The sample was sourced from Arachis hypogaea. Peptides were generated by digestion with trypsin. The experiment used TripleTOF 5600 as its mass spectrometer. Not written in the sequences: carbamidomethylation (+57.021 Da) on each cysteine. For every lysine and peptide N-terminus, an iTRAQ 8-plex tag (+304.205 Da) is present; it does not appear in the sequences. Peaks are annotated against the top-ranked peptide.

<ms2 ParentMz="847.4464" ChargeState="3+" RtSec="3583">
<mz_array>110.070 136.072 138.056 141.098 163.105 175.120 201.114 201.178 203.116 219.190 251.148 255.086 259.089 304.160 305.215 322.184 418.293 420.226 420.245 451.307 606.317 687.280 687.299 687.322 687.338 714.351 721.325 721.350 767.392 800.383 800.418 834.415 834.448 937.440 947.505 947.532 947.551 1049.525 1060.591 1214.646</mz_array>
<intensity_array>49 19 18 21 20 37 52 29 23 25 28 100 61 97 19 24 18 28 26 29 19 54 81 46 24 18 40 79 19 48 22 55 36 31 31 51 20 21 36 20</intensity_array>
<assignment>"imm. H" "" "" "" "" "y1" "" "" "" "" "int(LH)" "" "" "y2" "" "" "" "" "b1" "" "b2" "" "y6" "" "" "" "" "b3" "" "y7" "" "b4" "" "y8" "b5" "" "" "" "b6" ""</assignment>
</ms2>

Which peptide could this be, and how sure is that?
#1 DWDILIMDALLHLPGNDER	0.99

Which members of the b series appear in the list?
b1, b2, b3, b4, b5 and b6.

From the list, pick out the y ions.
y1, y2, y6, y7 and y8.

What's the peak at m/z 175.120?
You are looking at y1 at m/z 175.120, which corresponds to the last residue (R), charge 1+.